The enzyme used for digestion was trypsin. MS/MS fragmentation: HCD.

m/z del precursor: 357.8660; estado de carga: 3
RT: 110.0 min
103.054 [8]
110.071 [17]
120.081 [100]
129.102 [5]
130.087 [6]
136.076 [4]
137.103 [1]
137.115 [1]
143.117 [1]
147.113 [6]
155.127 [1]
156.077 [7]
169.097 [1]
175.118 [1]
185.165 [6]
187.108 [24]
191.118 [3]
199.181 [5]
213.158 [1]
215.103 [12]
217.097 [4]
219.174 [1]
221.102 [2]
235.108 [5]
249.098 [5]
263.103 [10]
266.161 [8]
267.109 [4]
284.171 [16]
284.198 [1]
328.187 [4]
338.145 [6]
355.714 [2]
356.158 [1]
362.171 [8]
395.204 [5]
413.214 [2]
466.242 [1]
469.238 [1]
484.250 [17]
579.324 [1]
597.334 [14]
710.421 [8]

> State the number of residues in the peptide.
Its length is 9 residues.

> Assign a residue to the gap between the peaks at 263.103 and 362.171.
Observed 99.068, residue mass 99.068, matched to valine (V).

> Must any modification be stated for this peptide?
No modification to report.

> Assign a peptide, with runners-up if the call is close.
FDVLLAEHK (prob. 99%)

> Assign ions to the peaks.
120.081 [immonium F], 187.108 [int DV-CO], 110.071 [immonium H], 484.250 [y4], 284.171 [y2], 597.334 [y5], 215.103 [int DV], 263.103 [b2], 710.421 [y6], 362.171 [b3], 266.161 [y2-H2O], 185.165 [int VL-CO], 147.113 [y1], 338.145 [int AEH], 130.087 [y1-NH3], 129.102 [y1-H2O], 235.108 [a2], 395.204 [y3-H2O], 249.098 [int EH-H2O], 328.187 [int DVL], 267.109 [int EH], 413.214 [y3], 355.714 [y6 2+], 466.242 [y4-H2O], 213.158 [int VL], 579.324 [y5-H2O]